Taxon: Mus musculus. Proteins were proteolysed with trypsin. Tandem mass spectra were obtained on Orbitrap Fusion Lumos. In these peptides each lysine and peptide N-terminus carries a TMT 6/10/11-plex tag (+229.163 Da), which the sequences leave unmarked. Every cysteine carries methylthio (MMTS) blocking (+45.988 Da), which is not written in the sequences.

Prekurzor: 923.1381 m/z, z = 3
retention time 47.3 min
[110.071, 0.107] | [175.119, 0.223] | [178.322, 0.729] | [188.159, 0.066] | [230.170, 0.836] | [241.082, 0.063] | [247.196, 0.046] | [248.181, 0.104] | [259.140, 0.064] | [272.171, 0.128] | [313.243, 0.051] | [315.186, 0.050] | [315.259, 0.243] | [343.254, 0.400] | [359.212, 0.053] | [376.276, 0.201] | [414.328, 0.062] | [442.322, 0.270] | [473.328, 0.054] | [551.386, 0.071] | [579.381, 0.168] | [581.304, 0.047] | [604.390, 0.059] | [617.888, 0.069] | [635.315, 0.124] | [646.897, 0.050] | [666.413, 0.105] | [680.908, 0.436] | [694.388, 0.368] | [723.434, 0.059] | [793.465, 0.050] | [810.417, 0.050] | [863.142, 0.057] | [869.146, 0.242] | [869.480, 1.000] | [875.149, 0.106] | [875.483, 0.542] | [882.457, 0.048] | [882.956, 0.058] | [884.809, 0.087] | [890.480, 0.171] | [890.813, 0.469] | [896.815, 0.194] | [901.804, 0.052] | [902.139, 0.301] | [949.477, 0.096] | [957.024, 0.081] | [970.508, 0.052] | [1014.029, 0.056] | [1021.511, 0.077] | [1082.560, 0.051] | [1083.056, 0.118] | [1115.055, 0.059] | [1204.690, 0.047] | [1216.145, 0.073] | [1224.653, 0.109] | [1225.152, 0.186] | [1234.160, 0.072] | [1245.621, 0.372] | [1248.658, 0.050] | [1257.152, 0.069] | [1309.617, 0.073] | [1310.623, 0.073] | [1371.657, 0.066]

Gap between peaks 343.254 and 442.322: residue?
The spacing comes out at 99.068. That corresponds to valine (V), residue mass 99.068.

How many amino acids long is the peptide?
Peptide length = 22 residues.

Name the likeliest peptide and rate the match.
LVHSGPGKGS(+79.97)PQAGM(+15.99)DLSFATR
Estimated confidence: 0.99

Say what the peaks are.
175.12 y1, 581.30 y5, 694.39 y6, 1309.62 y12, 343.25 b1, 442.32 b2, 579.38 b3, 666.41 b4, 723.43 b5, 617.89 b8²⁺, 259.14 y2-NH3, 949.48 y9-CH4SO, 1245.62 y12-CH4SO, 680.91 b10-H3PO4²⁺, 793.47 b12-H3PO4²⁺, 315.26 a1, 414.33 a2, 551.39 a3, 890.48 precursor-H3PO4³⁺, 901.80 precursor-CH4SO³⁺, 110.07 H immonium, 230.17 whole tag, 890.81 precursor-H3PO4³⁺+i, 1310.62 y12+i

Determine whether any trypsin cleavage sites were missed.
The count is 1, after K8.

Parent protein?
Beta-1-syntrophin (Sntb1, Q99L88), residues 379 to 400.

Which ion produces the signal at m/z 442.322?
The ion at m/z 442.322 is b2, corresponding to the first 2 residues (LV), charge 1+.

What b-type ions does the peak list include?
b1, b2, b3, b4, b5 and b8.